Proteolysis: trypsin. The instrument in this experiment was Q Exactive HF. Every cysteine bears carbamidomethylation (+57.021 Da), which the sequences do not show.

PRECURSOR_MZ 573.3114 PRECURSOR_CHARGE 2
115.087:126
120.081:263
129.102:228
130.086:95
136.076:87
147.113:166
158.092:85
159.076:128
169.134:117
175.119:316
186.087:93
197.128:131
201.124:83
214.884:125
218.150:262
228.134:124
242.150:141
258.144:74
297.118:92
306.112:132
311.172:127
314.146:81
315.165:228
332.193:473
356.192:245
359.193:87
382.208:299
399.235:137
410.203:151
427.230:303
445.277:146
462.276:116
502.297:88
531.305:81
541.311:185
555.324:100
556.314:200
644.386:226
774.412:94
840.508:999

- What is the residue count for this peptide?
  10 residues in total.

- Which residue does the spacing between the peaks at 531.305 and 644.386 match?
  The gap comes to 113.081. The residue that fits is leucine or isoleucine (L/I), residue mass 113.084.

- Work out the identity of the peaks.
  - 158.092: y1-NH3
- 159.076: b2
- 175.119: y1
- 306.112: b3
- 531.305: y4
- 541.311: precursor-CH4SO++
- 644.386: y5
- 840.508: y7

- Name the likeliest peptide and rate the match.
  TGM[Oxidation]PVLWVAR, very strong

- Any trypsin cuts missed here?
  There are none.